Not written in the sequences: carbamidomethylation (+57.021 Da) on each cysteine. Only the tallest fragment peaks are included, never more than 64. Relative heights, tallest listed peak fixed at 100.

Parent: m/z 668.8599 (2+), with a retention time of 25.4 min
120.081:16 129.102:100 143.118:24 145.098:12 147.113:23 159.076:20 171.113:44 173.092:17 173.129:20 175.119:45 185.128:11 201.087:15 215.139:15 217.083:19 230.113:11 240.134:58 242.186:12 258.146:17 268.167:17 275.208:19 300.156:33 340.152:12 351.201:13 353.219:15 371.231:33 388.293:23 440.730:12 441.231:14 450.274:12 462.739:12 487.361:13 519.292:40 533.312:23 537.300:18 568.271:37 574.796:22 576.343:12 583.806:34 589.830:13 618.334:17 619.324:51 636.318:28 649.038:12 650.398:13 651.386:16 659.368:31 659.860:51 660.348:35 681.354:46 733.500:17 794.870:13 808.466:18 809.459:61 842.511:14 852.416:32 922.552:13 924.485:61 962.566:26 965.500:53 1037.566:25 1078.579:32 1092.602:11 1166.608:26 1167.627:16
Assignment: VAELDKITYER 0.99
Molecular formula: C59H97N15O20
Bond coverage: 8 of 10
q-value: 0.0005
Protein: Structural maintenance of chromosomes protein 4 (SMC4, Q9NTJ3)
Location: 1107-1117
Precursor neutral mass: 1335.705 Da
Residues the ladder does not order: T8-E10
Peak identities: 175.119 = y1 | 568.271 = y4 | 681.354 = y5 | 809.459 = y6 | 924.485 = y7 | 462.739 = y7++ | 1037.566 = y8 | 519.292 = y8++ | 1166.608 = y9 | 583.806 = y9++ | 619.324 = y10++ | 171.113 = b2 | 300.156 = b3 | 574.796 = y9-H2O++ | 143.118 = a2 | 659.860 = parent-H2O++ | 660.348 = parent-NH3++

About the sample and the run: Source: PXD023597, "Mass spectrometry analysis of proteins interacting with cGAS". The biological source of the sample is Homo sapiens. Sample conditions: strain: HEK293A; material: cell lysate immunoprecipitate; extract: S-protein agarose pull-down, SDS-PAGE gel slices, trypsin digest. The digesting enzyme was trypsin. Acquisition details: instrument LTQ Orbitrap Elite, fragmentation HCD.